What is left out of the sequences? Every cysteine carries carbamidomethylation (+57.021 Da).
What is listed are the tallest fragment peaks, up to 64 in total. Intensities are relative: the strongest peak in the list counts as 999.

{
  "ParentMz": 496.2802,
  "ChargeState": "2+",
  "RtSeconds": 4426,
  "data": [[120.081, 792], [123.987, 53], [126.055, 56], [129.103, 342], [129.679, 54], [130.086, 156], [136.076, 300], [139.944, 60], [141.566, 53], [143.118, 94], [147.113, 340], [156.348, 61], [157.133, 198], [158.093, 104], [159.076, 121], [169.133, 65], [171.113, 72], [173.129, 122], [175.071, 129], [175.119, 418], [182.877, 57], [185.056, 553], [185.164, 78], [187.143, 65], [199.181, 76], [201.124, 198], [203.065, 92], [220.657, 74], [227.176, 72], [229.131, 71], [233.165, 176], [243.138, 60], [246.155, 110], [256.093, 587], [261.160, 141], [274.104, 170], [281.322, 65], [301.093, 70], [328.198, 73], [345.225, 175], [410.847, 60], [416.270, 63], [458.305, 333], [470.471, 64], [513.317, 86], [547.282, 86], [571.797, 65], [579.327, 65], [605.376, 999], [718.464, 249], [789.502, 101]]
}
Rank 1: DSALFIVAR (99%)
Mods: none
Precursor error: -4.0 ppm
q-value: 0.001
Observed mass: 990.546 Da
Fragment assignments: imm. F at 120.08 | int VA-28 at 143.12 | y1-17 at 158.09 | int SA at 159.08 | int VA at 171.11 | a2 at 175.07 | y1 at 175.12 | b2-18 at 185.06 | b2 at 203.07 | y2-17 at 229.13 | int LF-28 at 233.17 | y2 at 246.16 | b3-18 at 256.09 | int LF at 261.16 | b3 at 274.10 | y3-17 at 328.20 | y3 at 345.23 | y4 at 458.31 | y5 at 605.38 | y6 at 718.46 | y7 at 789.50

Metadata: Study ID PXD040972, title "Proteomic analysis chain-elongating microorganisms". The sample: organism: Clostridium kluyveri-dominated enrichment culture; material: cell pellet; medium: mineral medium. The peptides result from digestion with trypsin. MS/MS on Q Exactive, fragmentation by HCD.